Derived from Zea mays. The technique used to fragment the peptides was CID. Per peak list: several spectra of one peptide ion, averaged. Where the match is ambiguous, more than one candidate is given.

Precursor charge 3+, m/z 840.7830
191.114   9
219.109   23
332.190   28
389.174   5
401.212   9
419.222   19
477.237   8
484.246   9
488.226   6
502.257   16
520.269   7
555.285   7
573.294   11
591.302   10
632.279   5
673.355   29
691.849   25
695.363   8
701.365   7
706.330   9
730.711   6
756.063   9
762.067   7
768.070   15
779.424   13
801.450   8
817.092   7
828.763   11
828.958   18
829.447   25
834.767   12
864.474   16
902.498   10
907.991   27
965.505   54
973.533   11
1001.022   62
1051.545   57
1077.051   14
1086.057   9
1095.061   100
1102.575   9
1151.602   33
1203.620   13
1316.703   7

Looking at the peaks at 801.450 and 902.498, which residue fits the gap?
The gap equals 101.048 and corresponds to threonine (T), which has a residue mass of 101.048.

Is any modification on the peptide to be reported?
The answer is no.

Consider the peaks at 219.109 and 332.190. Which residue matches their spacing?
That is a gap of 113.081, so it matches leucine or isoleucine (L/I) (residue mass 113.084).

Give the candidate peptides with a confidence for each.
AFLSTADSAVQLLTEATKPVSGWK (0.99)

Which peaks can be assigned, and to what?
a2+ 191.114; b2+ 219.109; b3+ 332.190; b4-H2O+ 401.212; b4+ 419.222; y4+ 477.237; b5-H2O+ 502.257; b5+ 520.269; b6-H2O+ 573.294; b6+ 591.302; y6+ 673.355; b7+ 706.330; y22+++ 768.070; y14++ 779.424; y7+ 801.450; y23+++ 817.092; y15++ 828.958; y15++ M+1 829.447; precursor-H2O+++ 834.767; y16++ 864.474; y8+ 902.498; y17++ 907.991; y18++ 965.505; y9+ 973.533; y19++ 1001.022; y20++ 1051.545; b22-NH3++ 1086.057; y21++ 1095.061; y10+ 1102.575; y22++ 1151.602; y11+ 1203.620; y12+ 1316.703